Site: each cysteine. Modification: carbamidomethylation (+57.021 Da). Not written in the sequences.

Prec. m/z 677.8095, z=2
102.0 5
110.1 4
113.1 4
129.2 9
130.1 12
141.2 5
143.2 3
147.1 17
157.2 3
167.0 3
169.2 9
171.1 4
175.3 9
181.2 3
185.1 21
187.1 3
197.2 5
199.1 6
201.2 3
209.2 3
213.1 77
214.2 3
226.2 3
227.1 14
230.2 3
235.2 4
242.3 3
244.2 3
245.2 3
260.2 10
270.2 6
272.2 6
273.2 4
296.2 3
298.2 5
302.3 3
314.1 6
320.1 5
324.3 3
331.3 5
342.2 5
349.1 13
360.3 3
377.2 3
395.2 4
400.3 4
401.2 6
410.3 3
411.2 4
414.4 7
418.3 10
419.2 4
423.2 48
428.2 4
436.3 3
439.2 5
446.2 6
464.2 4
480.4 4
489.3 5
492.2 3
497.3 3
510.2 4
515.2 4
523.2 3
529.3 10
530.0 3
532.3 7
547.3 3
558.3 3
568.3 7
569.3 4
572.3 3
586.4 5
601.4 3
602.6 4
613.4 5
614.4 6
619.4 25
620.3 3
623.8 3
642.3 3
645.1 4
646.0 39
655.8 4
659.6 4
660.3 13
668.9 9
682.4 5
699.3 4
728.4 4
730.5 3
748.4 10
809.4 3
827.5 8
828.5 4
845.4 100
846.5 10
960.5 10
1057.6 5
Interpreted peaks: y1 at 147.1, y2 at 260.2, y3 at 331.3, y4 at 418.3, y5 at 532.3, y6 at 619.4, y7 at 748.4, y8 at 845.4, y8^2+ at 423.2, y9 at 960.5, y10 at 1057.6, y10^2+ at 529.3, b2 at 169.2, b3 at 298.2, b4 at 395.2, b5 at 510.2, y1-NH3 at 130.1, y4-H2O at 400.3, y4-NH3 at 401.2, y6-H2O at 601.4, y7-H2O at 730.5, y8-H2O at 827.5, b4-H2O at 377.2, b5-H2O at 492.2, a3 at 270.2, p-H2O^2+ at 668.9, y4 13C at 419.2, y6 13C at 620.3, y8 13C at 846.5
Interpretation: (pyro)-QGEPDPESNSALK [firm]
PTMs: cyclisation to pyroglutamate on the N-terminus; Formula: C56H87N15O24; Calculated mass: 1353.6048 Da; Precursor mass error: -0.3 ppm; Matched intensity: 45%; Bond coverage: 11 of 12; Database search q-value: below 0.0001

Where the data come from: Conditions of this sample: organism: Salmonella enterica serovar Typhimurium; material: cells; medium: M9CA medium with glucose. The protease here was trypsin. The peptides were measured on Orbitrap Fusion Lumos. MS2 resolution: low (0.5 m/z tolerance).